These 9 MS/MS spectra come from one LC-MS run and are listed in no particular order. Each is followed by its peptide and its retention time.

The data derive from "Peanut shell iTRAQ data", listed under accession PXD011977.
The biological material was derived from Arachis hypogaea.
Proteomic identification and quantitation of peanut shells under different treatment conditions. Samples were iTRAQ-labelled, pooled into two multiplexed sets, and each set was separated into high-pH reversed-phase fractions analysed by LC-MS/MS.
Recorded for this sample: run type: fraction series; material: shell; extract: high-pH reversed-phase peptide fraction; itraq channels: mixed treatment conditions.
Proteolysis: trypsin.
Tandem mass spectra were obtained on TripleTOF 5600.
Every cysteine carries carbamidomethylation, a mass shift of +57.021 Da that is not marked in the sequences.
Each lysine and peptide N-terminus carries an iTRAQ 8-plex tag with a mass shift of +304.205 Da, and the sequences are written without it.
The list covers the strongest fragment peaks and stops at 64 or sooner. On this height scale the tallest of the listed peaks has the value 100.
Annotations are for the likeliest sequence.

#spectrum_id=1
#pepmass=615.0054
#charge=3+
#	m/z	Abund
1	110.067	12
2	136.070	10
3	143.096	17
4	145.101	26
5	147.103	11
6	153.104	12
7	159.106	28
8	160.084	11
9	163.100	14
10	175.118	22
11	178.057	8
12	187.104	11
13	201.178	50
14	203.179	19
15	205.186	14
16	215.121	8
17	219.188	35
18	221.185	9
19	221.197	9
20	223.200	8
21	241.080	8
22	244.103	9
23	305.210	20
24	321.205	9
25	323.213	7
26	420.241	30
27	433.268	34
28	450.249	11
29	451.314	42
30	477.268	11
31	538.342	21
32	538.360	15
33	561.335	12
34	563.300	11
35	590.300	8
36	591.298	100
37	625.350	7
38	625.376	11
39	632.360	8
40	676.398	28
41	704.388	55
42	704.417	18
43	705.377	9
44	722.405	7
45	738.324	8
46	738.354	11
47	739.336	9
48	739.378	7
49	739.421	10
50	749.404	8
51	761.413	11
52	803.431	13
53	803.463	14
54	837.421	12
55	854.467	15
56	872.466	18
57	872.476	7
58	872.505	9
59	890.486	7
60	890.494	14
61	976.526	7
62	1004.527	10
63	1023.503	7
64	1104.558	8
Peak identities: cleaved tag = 305.210 | b1 = 420.241 | y1 = 451.314 | b2 = 477.268 | y2 = 538.342 | a3 = 563.300 | b3 = 591.298 | y3 = 625.376 | b4 = 704.388 | y4-17 = 722.405 | y4 = 739.421 | b5 = 803.463 | y5-17 = 837.421 | y5 = 854.467 | b6-18 = 872.476 | b6 = 890.486
Best hit: DGNLVSVDNSSK [almost certain]
Retention time: 9.6 min

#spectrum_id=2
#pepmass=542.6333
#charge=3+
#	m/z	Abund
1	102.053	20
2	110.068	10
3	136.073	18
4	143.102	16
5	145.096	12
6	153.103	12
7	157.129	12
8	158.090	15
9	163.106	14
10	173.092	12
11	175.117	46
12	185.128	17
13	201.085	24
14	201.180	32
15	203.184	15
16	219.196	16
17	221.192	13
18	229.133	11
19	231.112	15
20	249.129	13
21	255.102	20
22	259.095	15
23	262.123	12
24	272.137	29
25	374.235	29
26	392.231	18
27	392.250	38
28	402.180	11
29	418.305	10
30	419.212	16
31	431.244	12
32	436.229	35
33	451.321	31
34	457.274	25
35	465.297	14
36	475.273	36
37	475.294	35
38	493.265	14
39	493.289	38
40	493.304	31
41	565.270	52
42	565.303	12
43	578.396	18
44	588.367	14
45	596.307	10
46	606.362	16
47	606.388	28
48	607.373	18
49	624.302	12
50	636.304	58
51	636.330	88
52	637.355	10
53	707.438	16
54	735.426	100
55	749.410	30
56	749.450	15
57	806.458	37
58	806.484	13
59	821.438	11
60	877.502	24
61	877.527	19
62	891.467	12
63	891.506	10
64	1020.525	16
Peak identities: y1-17 = 158.090 | int EA-28 = 173.092 | y1 = 175.117 | int AI = 185.128 | int EA = 201.085 | y2-17 = 272.137 | b1 = 392.250 | y3-17 = 419.212 | y3 = 436.229 | a2 = 465.297 | b2-18 = 475.273 | b2 = 493.289 | y4 = 565.270 | b3-18 = 588.367 | b3 = 606.388 | y5 = 636.304 | b4 = 735.426 | b5 = 806.458 | b6 = 877.502 | y8 = 891.467 | y9 = 1020.525
Best hit: STLEAAIAEFNR [almost certain]
Retention time: 41.4 min

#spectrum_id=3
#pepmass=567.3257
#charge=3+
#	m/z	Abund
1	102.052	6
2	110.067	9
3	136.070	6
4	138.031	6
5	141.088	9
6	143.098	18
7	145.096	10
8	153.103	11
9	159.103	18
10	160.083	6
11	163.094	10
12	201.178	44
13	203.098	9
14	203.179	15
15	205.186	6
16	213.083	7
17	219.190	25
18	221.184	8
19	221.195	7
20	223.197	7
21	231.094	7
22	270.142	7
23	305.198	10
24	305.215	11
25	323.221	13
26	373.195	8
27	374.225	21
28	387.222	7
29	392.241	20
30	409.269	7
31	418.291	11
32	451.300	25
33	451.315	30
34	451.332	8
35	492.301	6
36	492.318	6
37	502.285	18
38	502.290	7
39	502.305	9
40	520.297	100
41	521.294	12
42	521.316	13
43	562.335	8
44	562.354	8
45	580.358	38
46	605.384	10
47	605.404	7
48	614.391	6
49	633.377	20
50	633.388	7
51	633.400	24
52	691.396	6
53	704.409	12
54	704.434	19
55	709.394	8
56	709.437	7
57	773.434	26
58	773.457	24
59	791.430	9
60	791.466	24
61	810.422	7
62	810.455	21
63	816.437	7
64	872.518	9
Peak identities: b1 = 392.241 | y1 = 451.315 | a2 = 492.301 | b2-18 = 502.290 | b2 = 520.297 | y2-18 = 562.354 | y2 = 580.358 | a3 = 605.384 | b3 = 633.388 | y3-18 = 691.396 | b4 = 704.434 | y3 = 709.394 | b5-18 = 773.457 | b5 = 791.466 | y4 = 810.455 | b6-18 = 872.518
Best hit: SQIASVTEEK [almost certain]
Retention time: 10.9 min

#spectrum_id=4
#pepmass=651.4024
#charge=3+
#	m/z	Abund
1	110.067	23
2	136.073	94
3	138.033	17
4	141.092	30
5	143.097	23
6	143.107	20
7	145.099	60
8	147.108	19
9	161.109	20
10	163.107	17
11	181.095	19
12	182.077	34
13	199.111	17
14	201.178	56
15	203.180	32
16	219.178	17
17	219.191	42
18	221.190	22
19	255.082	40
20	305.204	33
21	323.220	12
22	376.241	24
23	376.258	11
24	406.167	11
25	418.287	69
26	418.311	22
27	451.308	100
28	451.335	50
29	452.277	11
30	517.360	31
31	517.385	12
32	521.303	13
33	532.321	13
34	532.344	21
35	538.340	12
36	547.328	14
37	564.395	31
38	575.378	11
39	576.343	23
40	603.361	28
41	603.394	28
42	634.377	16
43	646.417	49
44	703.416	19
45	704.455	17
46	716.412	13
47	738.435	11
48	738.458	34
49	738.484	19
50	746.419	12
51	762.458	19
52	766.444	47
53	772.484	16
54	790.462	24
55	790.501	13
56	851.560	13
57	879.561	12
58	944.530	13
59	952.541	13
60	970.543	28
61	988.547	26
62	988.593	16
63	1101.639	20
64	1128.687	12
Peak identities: b1 = 418.287 | y1 = 451.308 | b2 = 517.360 | y2 = 564.395 | b3 = 646.417 | b4 = 703.416 | y4 = 738.458 | a5 = 762.458 | b5 = 790.462 | y5 = 851.560 | b7-18 = 970.543 | b7 = 988.547 | b8 = 1101.639
Best hit: IVEGSPTLISSLK [almost certain]
Retention time: 33.5 min

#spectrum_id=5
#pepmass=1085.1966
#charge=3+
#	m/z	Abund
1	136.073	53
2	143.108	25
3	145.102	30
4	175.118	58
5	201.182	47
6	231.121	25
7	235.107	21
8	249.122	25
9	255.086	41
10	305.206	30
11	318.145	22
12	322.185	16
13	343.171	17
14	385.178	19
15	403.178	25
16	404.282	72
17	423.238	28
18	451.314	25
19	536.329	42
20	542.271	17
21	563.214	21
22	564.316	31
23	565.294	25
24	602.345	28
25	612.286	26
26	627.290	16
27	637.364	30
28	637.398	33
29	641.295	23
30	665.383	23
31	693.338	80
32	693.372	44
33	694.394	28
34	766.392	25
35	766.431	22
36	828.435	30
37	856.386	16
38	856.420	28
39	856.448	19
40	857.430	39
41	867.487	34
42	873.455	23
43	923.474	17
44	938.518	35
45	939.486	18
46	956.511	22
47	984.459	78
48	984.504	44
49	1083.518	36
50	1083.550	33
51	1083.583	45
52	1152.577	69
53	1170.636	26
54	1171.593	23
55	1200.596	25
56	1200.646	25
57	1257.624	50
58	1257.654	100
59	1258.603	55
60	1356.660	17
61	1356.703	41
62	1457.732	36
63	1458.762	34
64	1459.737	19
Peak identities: y1 = 175.118 | y2 = 322.185 | b1 = 404.282 | y3 = 423.238 | y4 = 536.329 | b2 = 564.316 | y5 = 637.364 | b4 = 856.420 | b5 = 984.459 | b6 = 1083.550 | b7-18 = 1152.577 | y10 = 1200.596 | y11 = 1257.624 | y12 = 1356.660 | y13 = 1457.732
Best hit: VCEYQVSYGDGSFTVGDFATETLTFR [almost certain]
Retention time: 54.5 min

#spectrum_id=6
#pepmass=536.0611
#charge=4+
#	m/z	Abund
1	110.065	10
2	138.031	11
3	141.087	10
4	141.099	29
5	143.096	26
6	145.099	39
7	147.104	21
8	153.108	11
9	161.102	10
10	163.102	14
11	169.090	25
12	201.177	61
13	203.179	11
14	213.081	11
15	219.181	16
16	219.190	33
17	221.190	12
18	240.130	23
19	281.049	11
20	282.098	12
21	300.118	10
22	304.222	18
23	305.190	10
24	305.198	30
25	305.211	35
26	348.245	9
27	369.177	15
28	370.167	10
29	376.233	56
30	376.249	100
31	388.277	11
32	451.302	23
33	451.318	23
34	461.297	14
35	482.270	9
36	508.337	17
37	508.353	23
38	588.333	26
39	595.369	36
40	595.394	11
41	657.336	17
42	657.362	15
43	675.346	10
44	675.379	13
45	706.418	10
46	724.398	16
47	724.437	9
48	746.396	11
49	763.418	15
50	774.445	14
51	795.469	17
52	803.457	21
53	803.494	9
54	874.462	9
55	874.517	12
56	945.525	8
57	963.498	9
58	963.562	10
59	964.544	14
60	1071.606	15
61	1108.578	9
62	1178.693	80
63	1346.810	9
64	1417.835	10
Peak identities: int PDS = 300.118 | cleaved tag = 305.211 | int PAAE = 369.177 | b1 = 376.249 | y1 = 451.318 | y7(2+) = 482.270 | y2 = 508.337 | b3 = 588.333 | y3 = 595.369 | b5 = 746.396 | int PDSAK = 803.457 | y7-18 = 945.525 | b6 = 1178.693 | b9 = 1417.835
Best hit: APDSAKPAAESGK [almost certain]
Retention time: 4.4 min

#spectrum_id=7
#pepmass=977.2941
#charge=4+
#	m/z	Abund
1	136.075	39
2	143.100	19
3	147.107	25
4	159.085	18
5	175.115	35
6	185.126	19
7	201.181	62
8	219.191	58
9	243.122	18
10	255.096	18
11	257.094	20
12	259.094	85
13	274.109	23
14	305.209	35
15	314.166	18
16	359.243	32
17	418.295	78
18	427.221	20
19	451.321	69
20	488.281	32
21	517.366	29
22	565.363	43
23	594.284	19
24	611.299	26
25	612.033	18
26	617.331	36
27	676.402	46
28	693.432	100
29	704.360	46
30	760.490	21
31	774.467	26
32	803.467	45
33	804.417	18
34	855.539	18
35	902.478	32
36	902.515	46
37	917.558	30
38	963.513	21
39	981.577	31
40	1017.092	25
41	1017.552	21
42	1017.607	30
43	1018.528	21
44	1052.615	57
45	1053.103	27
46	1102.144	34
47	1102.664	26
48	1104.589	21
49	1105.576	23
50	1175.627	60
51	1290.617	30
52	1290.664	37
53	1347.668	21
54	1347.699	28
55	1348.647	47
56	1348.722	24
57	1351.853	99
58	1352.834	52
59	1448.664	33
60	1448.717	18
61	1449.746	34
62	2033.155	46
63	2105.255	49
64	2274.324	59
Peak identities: y3 = 359.243 | b1 = 418.295 | y4 = 488.281 | b2 = 565.363 | y5 = 617.331 | b6(2+) = 676.402 | b3 = 693.432 | y6 = 704.360 | b8(2+) = 774.467 | y8 = 902.478 | b12(2+) = 981.577 | b13(2+) = 1017.092 | b14(2+) = 1052.615 | b15(2+) = 1102.144 | y12 = 1290.617 | y14 = 1448.664 | b13 = 2033.155 | b16 = 2274.324
Best hit: LFQPEKPVTNAQAAVALATGDASDVVSEELAR [almost certain]
Retention time: 55.2 min

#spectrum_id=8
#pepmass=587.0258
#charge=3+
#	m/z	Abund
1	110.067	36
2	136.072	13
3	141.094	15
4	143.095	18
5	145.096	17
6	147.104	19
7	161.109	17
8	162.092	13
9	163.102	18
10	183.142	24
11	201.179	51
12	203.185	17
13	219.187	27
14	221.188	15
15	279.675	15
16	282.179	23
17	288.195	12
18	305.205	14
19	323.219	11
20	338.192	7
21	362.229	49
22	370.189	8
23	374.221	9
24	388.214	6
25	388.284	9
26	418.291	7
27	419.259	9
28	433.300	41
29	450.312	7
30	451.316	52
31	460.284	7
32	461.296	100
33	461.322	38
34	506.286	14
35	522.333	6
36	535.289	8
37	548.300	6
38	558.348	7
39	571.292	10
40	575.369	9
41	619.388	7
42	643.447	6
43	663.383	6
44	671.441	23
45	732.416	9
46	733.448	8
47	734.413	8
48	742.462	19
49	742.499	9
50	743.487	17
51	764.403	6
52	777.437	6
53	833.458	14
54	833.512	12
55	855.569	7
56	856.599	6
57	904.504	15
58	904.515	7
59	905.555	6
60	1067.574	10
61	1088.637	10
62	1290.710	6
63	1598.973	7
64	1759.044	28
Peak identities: int PIA = 282.179 | b1 = 362.229 | a2 = 433.300 | y1 = 451.316 | b2 = 461.296 | b3 = 558.348 | b4 = 671.441 | y4 = 732.416 | b5 = 742.462 | y5 = 833.458 | b6 = 855.569 | y6 = 904.515 | y8 = 1088.637
Best hit: GVPIALATGSHK [almost certain]
Retention time: 13.1 min

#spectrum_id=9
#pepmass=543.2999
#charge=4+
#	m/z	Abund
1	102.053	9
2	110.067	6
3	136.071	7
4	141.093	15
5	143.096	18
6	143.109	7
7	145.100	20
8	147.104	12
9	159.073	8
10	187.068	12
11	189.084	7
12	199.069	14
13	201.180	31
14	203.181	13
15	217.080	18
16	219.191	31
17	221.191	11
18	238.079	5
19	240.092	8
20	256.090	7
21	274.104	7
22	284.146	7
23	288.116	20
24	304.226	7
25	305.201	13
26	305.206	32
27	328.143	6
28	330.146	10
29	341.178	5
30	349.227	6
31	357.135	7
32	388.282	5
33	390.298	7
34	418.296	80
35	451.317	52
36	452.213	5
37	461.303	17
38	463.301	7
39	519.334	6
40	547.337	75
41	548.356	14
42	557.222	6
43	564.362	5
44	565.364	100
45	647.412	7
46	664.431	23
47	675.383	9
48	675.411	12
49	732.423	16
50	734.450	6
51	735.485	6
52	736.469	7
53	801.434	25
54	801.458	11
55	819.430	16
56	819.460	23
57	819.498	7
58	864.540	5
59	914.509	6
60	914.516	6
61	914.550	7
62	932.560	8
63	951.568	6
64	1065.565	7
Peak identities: int GES = 274.104 | a1 = 390.298 | b1 = 418.296 | y1 = 451.317 | b2 = 547.337 | y2 = 565.364 | a3 = 647.412 | y3 = 664.431 | b3 = 675.411 | b4 = 732.423 | b5-18 = 801.434 | b5 = 819.460 | b6-18 = 914.516
Best hit: LEQGSLTGESEAVNK [almost certain]
Retention time: 15.3 min